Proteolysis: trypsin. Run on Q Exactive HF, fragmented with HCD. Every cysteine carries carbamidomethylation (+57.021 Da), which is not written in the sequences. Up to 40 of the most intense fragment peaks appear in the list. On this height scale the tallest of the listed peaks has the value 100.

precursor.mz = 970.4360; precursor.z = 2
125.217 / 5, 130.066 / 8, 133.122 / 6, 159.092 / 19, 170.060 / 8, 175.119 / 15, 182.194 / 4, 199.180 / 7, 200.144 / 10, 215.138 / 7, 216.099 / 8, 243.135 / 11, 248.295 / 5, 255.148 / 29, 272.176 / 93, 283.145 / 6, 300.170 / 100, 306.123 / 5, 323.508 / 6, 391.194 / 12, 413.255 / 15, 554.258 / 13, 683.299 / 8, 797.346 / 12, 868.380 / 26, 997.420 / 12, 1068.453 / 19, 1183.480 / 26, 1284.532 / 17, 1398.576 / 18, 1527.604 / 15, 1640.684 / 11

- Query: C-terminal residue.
  It is arginine (R).

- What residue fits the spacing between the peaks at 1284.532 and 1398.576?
  The gap equals 114.044 and corresponds to asparagine (N), which has a residue mass of 114.043.

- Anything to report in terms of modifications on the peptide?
  No, there is none to report.

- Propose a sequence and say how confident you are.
  - WLIENTDAEANEYSER (confidence 99%)

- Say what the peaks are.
  300.17 b2, 272.18 a2, 868.38 y7, 1183.48 y10, 159.09 immonium W, 1068.45 y9, 1398.58 y12, 1284.53 y11, 175.12 y1, 1527.60 y13, 413.26 b3, 554.26 y4, 997.42 y8, 797.35 y6, 391.19 y3, 1640.68 y14, 243.14 int IE, 216.10 int NT, 683.30 y5, 215.14 int IE-CO

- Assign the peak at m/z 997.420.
  The ion y8 accounts for m/z 997.420: the last 8 residues (EANEYSER), charge 1+.